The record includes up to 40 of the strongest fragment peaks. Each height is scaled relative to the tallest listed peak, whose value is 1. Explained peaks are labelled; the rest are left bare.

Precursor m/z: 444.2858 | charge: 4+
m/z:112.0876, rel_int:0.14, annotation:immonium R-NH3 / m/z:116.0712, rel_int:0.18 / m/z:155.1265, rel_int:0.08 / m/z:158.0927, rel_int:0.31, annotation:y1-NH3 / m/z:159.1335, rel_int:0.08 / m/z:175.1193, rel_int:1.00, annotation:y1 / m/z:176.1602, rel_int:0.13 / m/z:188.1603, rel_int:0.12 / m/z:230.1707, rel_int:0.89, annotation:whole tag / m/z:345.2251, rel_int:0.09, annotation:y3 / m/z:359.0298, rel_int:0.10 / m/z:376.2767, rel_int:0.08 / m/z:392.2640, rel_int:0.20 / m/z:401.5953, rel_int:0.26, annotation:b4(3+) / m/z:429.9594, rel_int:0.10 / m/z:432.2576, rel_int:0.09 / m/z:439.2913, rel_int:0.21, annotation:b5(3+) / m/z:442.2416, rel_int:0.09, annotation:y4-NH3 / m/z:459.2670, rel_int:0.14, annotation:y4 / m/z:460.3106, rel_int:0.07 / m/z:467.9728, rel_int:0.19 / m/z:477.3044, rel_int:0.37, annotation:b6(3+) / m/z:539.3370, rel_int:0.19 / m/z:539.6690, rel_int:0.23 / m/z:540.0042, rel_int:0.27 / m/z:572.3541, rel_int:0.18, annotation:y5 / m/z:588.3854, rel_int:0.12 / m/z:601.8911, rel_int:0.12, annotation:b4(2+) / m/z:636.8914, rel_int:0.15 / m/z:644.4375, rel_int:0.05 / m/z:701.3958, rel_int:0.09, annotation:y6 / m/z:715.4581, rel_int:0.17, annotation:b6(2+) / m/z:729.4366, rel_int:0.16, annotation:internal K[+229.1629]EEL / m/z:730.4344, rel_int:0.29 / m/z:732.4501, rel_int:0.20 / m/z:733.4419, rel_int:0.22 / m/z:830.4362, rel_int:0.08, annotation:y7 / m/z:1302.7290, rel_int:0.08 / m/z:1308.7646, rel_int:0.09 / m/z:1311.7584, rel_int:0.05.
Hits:
#1 [+229.1629]-K[+229.1629]K[+229.1629]EELNAVR, probability 99%
Mods: a TMT 6/10/11-plex tag on the N-terminus, a TMT 6/10/11-plex tag on K1 and a TMT 6/10/11-plex tag on K2 | Error: +3.4 ppm | Matched intensity: 56% | Backbone bonds with an ion: 6 of 8 | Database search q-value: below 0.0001 | Organism: Mus musculus | Measured neutral mass: 1773.114 Da | Order not fixed by the main ion series: K1-K2, A7-V8

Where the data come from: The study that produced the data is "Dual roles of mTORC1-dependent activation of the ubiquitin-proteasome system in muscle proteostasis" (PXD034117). Biological source: Mus musculus. The sample: material: skeletal muscle. Cleavage enzyme: trypsin. Spectrometer: Q Exactive HF.